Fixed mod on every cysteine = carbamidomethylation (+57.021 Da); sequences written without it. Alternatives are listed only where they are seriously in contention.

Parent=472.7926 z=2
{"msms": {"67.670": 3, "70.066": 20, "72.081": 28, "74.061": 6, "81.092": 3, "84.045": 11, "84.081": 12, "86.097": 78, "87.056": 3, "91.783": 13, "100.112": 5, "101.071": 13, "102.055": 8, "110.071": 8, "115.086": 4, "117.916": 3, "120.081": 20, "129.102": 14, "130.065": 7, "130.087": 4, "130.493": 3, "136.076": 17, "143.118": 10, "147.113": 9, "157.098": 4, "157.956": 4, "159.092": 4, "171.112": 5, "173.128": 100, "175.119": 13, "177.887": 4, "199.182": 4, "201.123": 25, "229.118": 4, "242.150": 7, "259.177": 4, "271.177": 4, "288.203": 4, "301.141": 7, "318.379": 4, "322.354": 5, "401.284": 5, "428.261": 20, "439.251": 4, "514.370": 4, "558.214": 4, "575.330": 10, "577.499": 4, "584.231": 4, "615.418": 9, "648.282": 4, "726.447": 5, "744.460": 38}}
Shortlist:
* TVETLLLR [99%]
Modified residues: none
Precursor error: +0.4 ppm
Cleavages seen: 6 of 7
Interpreted peaks:
- y1, 175.119
- y2, 288.203
- y3, 401.284
- y4, 514.370
- y5, 615.418
- y6, 744.460
- b2, 201.123
- y2-NH3, 271.177
- y6-H2O, 726.447
- a1, 74.061
- a2, 173.128
- int. VE, 229.118
- imm. V, 72.081
- imm. E-H2O, 84.045
- imm. L/I, 86.097
- imm. E, 102.055

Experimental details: Species sampled: Mus musculus. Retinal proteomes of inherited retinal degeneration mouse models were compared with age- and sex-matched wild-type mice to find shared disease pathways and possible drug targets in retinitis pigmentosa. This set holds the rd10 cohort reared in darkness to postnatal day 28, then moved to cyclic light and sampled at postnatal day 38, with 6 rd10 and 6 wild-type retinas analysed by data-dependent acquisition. The proteins were cleaved with trypsin. Fragment spectra were generated by HCD and measured on Q Exactive.